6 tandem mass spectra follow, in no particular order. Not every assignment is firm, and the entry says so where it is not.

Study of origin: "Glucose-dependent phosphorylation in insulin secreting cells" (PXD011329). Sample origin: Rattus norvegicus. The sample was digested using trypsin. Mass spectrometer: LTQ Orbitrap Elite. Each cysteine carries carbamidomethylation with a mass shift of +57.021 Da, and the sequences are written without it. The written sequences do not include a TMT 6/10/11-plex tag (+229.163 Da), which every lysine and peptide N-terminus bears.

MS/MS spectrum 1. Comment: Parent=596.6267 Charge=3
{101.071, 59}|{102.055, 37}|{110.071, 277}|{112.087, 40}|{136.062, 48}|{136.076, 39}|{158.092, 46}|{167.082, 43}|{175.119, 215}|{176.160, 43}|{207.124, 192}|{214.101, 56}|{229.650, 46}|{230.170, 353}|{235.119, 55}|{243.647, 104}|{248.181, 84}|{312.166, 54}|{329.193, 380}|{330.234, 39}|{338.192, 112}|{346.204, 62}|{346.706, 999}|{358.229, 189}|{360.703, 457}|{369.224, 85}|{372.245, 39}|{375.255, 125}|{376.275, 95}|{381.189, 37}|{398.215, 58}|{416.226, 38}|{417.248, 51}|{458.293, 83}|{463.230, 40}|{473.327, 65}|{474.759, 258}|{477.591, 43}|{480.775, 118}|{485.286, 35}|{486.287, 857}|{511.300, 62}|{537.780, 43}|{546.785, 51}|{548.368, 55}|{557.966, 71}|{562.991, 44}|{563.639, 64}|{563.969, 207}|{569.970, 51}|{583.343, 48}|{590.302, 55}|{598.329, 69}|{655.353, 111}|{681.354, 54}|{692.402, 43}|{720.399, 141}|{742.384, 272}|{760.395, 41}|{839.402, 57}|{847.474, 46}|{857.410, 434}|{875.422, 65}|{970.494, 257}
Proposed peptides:
1. QQPHLDSGSLS(+79.97)PGR: 0.98
Formula: C69[13C]4H120N22[15N]O27P
Error: +0.9 ppm
Taxon: Rattus norvegicus
What each peak is: {"101.071": "immonium Q", "110.071": "immonium H", "112.087": "immonium R-NH3", "158.092": "y(1)-NH3", "175.119": "y(1)", "207.124": "PH-CO internal", "230.170": "tag ion", "235.119": "PH internal", "312.166": "y(3)-NH3", "329.193": "y(3)", "330.234": "a(1)", "358.229": "b(1)", "360.703": "b(4)^2", "398.215": "y(4)-H3PO4", "417.248": "b(5)^2", "458.293": "a(2)", "463.230": "PHLD internal", "474.759": "b(6)^2", "486.287": "b(2)", "511.300": "y(5)-H3PO4", "537.780": "b(8)-H2O^2", "546.785": "b(8)^2", "563.969": "prec-H3PO4^3", "583.343": "b(3)", "590.302": "b(9)^2", "598.329": "y(6)-H3PO4", "655.353": "y(7)-H3PO4", "681.354": "b(11)-H3PO4^2", "692.402": "a(4)", "720.399": "b(4)", "742.384": "y(8)-H3PO4", "857.410": "y(9)-H3PO4", "970.494": "y(10)-H3PO4"}

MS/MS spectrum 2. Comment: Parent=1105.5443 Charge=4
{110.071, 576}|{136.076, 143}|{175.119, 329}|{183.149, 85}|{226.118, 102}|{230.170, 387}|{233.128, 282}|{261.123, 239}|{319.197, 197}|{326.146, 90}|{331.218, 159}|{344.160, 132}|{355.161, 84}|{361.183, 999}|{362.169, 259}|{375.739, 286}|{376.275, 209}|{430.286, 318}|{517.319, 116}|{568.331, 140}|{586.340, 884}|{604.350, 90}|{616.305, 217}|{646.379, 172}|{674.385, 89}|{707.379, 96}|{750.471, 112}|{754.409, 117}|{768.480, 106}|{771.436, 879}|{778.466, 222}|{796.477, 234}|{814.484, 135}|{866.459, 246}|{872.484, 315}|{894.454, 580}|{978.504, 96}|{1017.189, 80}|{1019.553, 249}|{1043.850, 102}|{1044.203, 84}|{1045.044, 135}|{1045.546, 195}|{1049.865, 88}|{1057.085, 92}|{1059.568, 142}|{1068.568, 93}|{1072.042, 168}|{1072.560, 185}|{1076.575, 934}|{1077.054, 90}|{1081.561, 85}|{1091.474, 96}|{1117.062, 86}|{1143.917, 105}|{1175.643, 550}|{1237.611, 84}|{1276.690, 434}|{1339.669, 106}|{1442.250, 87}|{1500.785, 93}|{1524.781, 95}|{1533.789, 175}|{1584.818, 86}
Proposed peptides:
1. TVSS(+79.97)PIPYTPS(+79.97)PSSSRPISPGLSYASHTVGFTPPTSLTR: 0.65
2. TVSS(+79.97)PIPYTPSPS(+79.97)SSRPISPGLSYASHTVGFTPPTSLTR: 0.15
3. TVSSPIPYT(+79.97)PS(+79.97)PSSSRPISPGLSYASHTVGFTPPTSLTR: 0.05
Same sequence; the site is what is uncertain.
What each peak is, taking the likeliest candidate: {"110.071": "immonium H", "136.076": "immonium Y", "175.119": "y(1)", "230.170": "tag ion", "233.128": "PY-CO internal", "261.123": "PY internal", "326.146": "SHT internal", "331.218": "b(1)", "344.160": "PYT-H2O internal", "362.169": "PYT internal", "430.286": "b(2)", "517.319": "b(3)", "586.340": "b(4)-H3PO4", "674.385": "y(6)", "707.379": "y(13)^2", "754.409": "y(7)-NH3", "771.436": "y(7)", "796.477": "b(6)-H3PO4", "866.459": "a(6)", "872.484": "y(8)", "894.454": "b(6)", "1019.553": "y(9)", "1045.044": "y(20)^2", "1045.546": "y(20)^2+i", "1076.575": "y(10)", "1117.062": "b(19)-H3PO4^2", "1175.643": "y(11)", "1237.611": "b(9)-H2O", "1276.690": "y(12)", "1500.785": "y(14)", "1533.789": "y(30)-H3PO4^2"}

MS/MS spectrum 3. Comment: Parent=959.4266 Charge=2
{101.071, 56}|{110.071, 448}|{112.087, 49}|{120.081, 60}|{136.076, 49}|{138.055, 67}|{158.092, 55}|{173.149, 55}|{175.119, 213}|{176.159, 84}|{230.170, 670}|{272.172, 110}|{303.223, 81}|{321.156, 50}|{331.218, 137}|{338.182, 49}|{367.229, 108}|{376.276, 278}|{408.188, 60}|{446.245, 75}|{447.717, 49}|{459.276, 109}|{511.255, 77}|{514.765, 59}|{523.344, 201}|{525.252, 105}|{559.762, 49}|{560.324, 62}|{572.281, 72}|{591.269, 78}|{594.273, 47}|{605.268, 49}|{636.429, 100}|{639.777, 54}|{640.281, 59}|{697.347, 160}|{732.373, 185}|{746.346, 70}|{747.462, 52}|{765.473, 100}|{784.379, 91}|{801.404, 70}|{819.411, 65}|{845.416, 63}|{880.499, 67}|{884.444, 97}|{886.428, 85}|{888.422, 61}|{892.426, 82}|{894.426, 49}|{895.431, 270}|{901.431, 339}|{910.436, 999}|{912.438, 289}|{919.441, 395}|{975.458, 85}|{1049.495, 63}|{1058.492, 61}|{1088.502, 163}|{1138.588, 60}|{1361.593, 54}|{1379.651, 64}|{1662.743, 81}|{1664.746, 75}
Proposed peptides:
1. TQTGDSS(+79.97)SVSSFSYR: 0.45
2. TQTGDSSS(+79.97)VSSFSYR: 0.40
3. TQTGDS(+79.97)SSVSSFSYR: 0.15
Same sequence; the site is what is uncertain.
Taxon: Rattus norvegicus
What each peak is, taking the likeliest candidate: {"101.071": "immonium Q", "112.087": "immonium R-NH3", "120.081": "immonium F", "136.076": "immonium Y", "158.092": "y(1)-NH3", "175.119": "y(1)", "230.170": "tag ion", "303.223": "a(1)", "321.156": "y(2)-NH3", "331.218": "b(1)", "338.182": "y(2)", "408.188": "y(3)-NH3", "459.276": "b(2)", "560.324": "b(3)", "572.281": "y(4)", "732.373": "b(5)", "746.346": "y(6)", "819.411": "b(6)", "845.416": "y(7)", "888.422": "b(7)-H3PO4", "910.436": "prec-H3PO4^2", "975.458": "b(8)-H3PO4", "1088.502": "y(10)-H3PO4", "1361.593": "y(13)-H3PO4"}

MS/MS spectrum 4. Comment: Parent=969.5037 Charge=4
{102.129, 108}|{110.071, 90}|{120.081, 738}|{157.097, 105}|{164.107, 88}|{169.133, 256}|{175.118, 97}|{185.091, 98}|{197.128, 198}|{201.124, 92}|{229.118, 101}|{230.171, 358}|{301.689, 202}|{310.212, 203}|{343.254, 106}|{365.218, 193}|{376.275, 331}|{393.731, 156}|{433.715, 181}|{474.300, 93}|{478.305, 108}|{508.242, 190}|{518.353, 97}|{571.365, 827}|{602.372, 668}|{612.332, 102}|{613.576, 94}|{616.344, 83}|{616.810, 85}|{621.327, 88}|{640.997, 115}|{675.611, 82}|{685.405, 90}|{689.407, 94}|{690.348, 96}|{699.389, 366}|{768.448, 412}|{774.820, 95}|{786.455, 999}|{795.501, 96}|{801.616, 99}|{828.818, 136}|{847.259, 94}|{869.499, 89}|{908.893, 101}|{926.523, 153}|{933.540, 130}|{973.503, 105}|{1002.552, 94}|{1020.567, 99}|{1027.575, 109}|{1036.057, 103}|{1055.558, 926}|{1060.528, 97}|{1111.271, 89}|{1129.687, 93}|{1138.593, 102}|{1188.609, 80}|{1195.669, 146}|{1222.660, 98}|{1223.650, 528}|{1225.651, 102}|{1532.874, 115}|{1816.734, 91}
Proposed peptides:
1. ILDPNSGEPAPVLSS(+79.97)PPPTDLSTFLSFPSPEK: 0.40
2. ILDPNSGEPAPVLSSPPPTDLSTFLS(+79.97)FPSPEK: 0.15
3. ILDPNSGEPAPVLSSPPPTDLS(+79.97)TFLSFPSPEK: 0.15
4. ILDPNSGEPAPVLS(+79.97)SPPPTDLSTFLSFPSPEK: 0.10
Same sequence; the site is what is uncertain.
What each peak is, taking the likeliest candidate: {"120.081": "immonium F", "157.097": "PS-CO internal", "169.133": "PV-CO internal", "185.091": "PS internal", "197.128": "PV internal", "201.124": "LS internal", "229.118": "LD internal", "230.171": "tag ion", "301.689": "y(3)^2", "310.212": "PVL internal", "343.254": "b(1)", "365.218": "PAPV internal", "376.275": "y(1)", "393.731": "y(5)^2", "478.305": "PAPVL internal", "508.242": "PPPTD internal", "571.365": "b(3)", "602.372": "y(3)", "621.327": "PPPTDL internal", "689.407": "y(4)", "768.448": "y(5)-H2O", "786.455": "y(5)", "869.499": "b(6)", "926.523": "b(7)", "933.540": "y(6)", "1002.552": "y(7)-H2O", "1020.567": "y(7)", "1036.057": "y(17)-H2O^2", "1055.558": "b(8)", "1223.650": "b(10)", "1532.874": "b(13)"}

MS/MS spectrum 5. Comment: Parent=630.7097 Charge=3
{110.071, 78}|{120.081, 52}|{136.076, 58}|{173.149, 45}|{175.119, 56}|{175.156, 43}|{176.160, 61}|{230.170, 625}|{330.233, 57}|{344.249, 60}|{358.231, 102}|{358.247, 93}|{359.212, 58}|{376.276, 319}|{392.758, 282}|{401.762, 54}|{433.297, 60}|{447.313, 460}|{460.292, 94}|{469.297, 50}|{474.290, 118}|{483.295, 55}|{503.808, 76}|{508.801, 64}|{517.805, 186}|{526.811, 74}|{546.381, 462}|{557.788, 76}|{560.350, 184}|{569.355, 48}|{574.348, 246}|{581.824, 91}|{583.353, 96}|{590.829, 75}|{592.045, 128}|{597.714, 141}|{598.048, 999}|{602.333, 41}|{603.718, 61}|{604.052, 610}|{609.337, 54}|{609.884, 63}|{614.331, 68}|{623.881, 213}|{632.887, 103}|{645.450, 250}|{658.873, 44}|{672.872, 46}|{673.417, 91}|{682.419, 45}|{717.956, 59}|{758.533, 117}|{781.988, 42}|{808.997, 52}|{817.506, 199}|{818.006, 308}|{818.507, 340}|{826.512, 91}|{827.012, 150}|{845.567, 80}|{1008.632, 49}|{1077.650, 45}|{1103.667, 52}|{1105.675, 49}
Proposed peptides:
1. QKS(+79.97)YSLVVAK: 0.98
Formula: C75[13C]12H148N16[15N]3O24P
Error: +4.1 ppm
Taxon: Rattus norvegicus
What each peak is: {"136.076": "immonium Y", "230.170": "tag ion", "330.233": "a(1)", "358.231": "b(1)", "358.247": "b(2)^2", "376.276": "y(1)", "392.758": "b(3)-H3PO4^2", "447.313": "y(2)", "474.290": "b(4)-H3PO4^2", "517.805": "b(5)-H3PO4^2", "546.381": "y(3)", "557.788": "b(5)-H2O^2", "574.348": "b(6)-H3PO4^2", "598.048": "prec-H3PO4^3", "614.331": "b(6)-H2O^2", "623.881": "b(7)-H3PO4^2", "645.450": "y(4)", "672.872": "b(7)^2", "673.417": "b(8)-H3PO4^2", "717.956": "y(9)-H3PO4^2", "758.533": "y(5)", "845.567": "y(6)", "1008.632": "y(7)", "1077.650": "y(8)-H3PO4"}

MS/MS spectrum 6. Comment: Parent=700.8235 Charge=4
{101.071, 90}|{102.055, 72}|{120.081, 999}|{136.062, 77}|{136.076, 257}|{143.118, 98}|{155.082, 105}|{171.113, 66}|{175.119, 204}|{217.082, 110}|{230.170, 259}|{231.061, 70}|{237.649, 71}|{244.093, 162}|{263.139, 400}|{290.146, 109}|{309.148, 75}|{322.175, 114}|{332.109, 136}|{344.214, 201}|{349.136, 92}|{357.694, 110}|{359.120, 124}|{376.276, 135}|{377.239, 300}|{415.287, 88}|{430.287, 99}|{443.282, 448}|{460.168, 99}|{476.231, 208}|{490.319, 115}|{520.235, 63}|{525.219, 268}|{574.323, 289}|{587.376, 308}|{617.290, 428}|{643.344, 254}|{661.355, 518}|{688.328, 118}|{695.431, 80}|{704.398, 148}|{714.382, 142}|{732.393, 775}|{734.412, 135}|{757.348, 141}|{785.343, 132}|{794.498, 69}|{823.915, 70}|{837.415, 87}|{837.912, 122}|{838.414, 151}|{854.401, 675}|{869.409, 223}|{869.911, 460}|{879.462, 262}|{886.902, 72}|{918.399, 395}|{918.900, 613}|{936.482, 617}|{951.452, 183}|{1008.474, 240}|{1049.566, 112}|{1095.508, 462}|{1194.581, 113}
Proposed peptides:
1. NVMSAFGLTDDQVSGPPS(+79.97)APTEDR: 0.99
Formula: C112[13C]4H184N30[15N]O45PS
Error: +0.8 ppm
Taxon: Rattus norvegicus
What each peak is: {"101.071": "immonium Q", "102.055": "immonium E", "120.081": "immonium F", "143.118": "GL-CO internal", "155.082": "GP internal", "171.113": "GL internal", "175.119": "y(1)", "217.082": "TD internal", "230.170": "tag ion", "231.061": "DD internal", "244.093": "DQ internal", "290.146": "y(2)", "309.148": "y(5)^2", "332.109": "TDD internal", "344.214": "b(1)", "359.120": "DDQ internal", "415.287": "a(2)", "443.282": "b(2)", "460.168": "TDDQ internal", "476.231": "y(9)-H3PO4^2", "520.235": "y(4)", "525.219": "y(9)^2", "574.323": "b(3)", "617.290": "y(5)", "643.344": "b(4)-H2O", "661.355": "b(4)", "688.328": "y(6)", "704.398": "a(5)", "714.382": "b(5)-H2O", "732.393": "b(5)", "757.348": "y(7)-H3PO4", "854.401": "y(8)-H3PO4", "879.462": "b(6)", "936.482": "b(7)", "951.452": "y(9)-H3PO4", "1008.474": "y(10)-H3PO4", "1049.566": "b(8)", "1095.508": "y(11)-H3PO4", "1194.581": "y(12)-H3PO4"}